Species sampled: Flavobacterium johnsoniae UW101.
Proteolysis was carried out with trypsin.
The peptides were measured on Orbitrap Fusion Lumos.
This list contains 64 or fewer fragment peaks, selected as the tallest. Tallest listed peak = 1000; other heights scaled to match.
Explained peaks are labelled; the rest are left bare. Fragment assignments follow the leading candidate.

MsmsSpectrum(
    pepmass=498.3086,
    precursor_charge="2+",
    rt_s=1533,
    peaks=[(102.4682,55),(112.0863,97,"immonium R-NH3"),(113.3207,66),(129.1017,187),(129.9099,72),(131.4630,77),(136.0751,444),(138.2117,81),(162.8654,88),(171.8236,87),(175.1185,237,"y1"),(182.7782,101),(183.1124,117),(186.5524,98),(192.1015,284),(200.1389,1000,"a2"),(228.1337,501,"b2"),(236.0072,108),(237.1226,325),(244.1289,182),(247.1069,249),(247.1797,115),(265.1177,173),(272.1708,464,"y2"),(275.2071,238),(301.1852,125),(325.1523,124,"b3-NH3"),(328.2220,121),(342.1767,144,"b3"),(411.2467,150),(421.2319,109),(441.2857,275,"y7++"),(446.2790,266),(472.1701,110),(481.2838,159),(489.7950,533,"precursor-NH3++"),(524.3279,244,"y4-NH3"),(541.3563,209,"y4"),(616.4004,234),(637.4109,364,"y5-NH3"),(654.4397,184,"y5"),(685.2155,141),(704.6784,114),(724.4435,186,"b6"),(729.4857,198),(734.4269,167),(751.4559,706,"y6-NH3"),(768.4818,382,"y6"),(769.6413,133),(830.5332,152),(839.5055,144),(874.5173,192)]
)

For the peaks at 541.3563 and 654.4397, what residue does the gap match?
Taking the difference yields 113.0834, in agreement with leucine or isoleucine (L/I), residue mass 113.0841.

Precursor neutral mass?
Subtract 1.00728 from the m/z and multiply the result by 2: 994.603 Da.

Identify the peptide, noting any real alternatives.
NLNLLRPR
Match probability: 99%